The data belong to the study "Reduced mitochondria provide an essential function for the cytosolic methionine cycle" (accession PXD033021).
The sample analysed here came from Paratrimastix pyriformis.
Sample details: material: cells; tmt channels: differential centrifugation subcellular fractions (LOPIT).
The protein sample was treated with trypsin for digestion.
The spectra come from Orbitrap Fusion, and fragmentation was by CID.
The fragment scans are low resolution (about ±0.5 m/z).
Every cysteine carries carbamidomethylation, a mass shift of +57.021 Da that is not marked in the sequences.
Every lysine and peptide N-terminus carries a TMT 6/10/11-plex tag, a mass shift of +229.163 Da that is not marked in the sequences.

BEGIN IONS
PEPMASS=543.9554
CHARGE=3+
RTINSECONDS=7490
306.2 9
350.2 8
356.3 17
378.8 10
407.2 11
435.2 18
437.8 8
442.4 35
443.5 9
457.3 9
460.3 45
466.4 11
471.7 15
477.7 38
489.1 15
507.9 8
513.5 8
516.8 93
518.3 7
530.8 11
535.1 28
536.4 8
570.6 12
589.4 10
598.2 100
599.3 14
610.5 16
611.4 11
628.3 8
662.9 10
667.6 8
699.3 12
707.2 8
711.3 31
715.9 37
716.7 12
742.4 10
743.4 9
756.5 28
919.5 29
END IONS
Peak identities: 598.2 (y4), 516.8 (b7++), 460.3 (b6++), 711.3 (y5), 919.5 (b6), 756.5 (b5), 435.2 (y3), 356.3 (y5++), 599.3 (y4 isotope), 699.3 (b4), 466.4 (y7++), 530.8 (y8++), 589.4 (b8-H2O++), 378.8 (b5++), 662.9 (b9++), 306.2 (y2), 457.3 (b2), 437.8 (y6++), 350.2 (b4++), 507.9 (b7-H2O++)
Putative peptide: NLLEGYIYEMR
ID confidence: very strong
PTMs: only the fixed ones; Formula: C71[13C]4H117N16[15N]O21S; Calculated monoisotopic mass: 1628.8435 Da; Mass error: +0.5 ppm; Intensity explained: 61%; Bond coverage: 8 of 10; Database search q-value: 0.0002; From protein: Heat shock 70 kDa protein 14 (PAPYR_6858, A0ABQ8UEE5); Position in protein: 793-803; Observed mass: 1628.844 Da